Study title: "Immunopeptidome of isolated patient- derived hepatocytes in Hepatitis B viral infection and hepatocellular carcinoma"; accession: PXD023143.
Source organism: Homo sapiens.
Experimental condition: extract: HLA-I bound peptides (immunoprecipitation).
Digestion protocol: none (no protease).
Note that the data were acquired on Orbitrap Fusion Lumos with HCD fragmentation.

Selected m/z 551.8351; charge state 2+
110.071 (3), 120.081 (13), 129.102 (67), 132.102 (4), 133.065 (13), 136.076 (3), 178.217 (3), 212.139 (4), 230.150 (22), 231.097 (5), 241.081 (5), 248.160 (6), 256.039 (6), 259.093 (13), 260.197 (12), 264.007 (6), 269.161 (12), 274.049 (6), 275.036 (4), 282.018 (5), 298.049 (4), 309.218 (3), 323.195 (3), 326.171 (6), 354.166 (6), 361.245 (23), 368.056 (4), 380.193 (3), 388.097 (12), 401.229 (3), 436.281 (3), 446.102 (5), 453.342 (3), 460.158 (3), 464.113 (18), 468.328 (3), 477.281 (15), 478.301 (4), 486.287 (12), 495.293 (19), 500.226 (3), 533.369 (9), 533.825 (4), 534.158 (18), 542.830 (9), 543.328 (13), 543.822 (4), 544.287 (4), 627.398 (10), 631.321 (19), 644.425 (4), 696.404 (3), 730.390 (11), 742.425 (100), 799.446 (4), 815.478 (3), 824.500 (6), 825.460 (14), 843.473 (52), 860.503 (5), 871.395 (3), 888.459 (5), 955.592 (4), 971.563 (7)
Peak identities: 132.102 = y1, 260.197 = y2, 361.245 = y3, 955.592 = y8, 478.301 = y8++, 401.229 = b3, 627.398 = b5, 742.425 = b6, 843.473 = b7, 971.563 = b8, 486.287 = b8++, 825.460 = b7-H2O, 477.281 = b8-H2O++, 815.478 = a7, 542.830 = precursor-H2O++, 212.139 = internal-TK-H2O, 230.150 = internal-TK, 696.404 = internal-PRLLDT, 120.081 = immonium F
Putative IDs:
- FPRLLDTKL	almost certain
Mods: none; Chemical formula: C52H87N13O13; Theoretical neutral mass: 1101.6546 Da; Backbone bonds with an ion: 6 of 8; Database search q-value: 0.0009; Protein's organism: Homo sapiens